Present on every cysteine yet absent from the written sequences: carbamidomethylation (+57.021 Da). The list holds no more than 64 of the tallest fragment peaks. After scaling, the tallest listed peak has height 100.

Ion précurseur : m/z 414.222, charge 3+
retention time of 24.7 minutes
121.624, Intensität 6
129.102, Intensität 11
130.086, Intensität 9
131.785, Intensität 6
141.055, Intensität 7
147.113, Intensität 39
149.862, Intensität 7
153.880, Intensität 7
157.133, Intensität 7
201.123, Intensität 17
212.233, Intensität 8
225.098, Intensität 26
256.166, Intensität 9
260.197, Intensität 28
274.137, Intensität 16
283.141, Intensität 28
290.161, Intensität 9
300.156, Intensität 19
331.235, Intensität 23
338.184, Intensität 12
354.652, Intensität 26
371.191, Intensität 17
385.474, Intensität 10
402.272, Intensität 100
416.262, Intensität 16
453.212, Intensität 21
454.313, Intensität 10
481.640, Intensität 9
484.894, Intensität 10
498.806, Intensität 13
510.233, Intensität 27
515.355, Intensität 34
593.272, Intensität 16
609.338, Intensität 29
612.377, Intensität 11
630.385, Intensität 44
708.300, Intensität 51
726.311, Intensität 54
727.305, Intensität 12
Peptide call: HSLDGTDIAAIK
Confidence: very high, 99%
Modifications: none
Elemental formula: C53H89N15O19
Intensity explained: 72%
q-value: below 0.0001
Protein match: Chaperone protein DnaK (dnaK, A0A0D8FY77)
Organism: Ferrimicrobium acidiphilum
Precursor neutral mass: 1239.644 Da
Order not shown by the fragments: H1-S2
Annotation:
402.272	y4+
726.311	b7+
708.300	b7-H2O+
630.385	y6+
147.113	y1+
515.355	y5+
260.197	y2+
510.233	b5+
354.652	b7-H2O++
225.098	b2+
331.235	y3+
453.212	b4+
300.156	internal-DIA
201.123	internal-SL
593.272	b6-H2O+
338.184	b3+
612.377	y6-H2O+
129.102	y1-H2O+
130.086	y1-NH3+
256.166	internal-IAA

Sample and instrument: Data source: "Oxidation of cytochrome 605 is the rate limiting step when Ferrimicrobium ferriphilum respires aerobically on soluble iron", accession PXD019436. The material is from Ferrimicrobium acidiphilum DSM 19497. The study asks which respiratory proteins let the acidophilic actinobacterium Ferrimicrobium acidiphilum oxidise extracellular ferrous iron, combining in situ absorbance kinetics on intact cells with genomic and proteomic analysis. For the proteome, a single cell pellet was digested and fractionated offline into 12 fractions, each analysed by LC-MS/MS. Sample conditions: strain: DSM 19497; material: cells. Digestion was done with trypsin. Mass spectrometer: Orbitrap Fusion. Fragmentation method: HCD.